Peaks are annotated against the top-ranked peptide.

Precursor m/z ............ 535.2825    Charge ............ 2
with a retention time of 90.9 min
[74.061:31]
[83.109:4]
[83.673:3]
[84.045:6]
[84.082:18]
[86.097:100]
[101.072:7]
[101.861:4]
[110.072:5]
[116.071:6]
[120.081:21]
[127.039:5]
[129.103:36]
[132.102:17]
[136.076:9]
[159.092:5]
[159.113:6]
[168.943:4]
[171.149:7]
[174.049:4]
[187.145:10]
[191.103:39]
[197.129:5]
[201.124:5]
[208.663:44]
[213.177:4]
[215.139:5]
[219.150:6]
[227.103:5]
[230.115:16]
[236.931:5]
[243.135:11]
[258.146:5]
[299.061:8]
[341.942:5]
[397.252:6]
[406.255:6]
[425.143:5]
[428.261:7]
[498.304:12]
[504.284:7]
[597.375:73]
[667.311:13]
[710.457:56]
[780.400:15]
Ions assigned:
* 191.10 = y2
* 258.15 = b2
* 667.31 = b5
* 780.40 = b6
* 74.06 = immonium T
* 84.05 = immonium E-H2O
* 84.08 = immonium K-NH3
* 86.10 = immonium L/I
* 120.08 = immonium F
First choice: KEFDFLVTA
Estimated confidence: near certain, 98%
Alternative assignments: none in contention
Modified residues: none | Elemental formula: C51H76N10O15 | Calculated mass: 1068.5492 Da | Mass error: +1.2 ppm | Explained intensity: 37% | Bond coverage: 4 of 8 | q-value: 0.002 | Protein match: Striatin-3 (STRN3, Q13033) | Order not fixed by the main ion series: K1-E2, F3-F5, T8-A9

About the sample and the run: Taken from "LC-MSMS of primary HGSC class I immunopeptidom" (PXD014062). Material from Homo sapiens was analysed. Experimental condition: material: ovarian tumor tissue; clinical group: high-grade serous ovarian carcinoma; extract: MHC class I immunoprecipitated peptides (W6/32). Protease digestion: not performed. What were the spectra measured on? Q Exactive HF.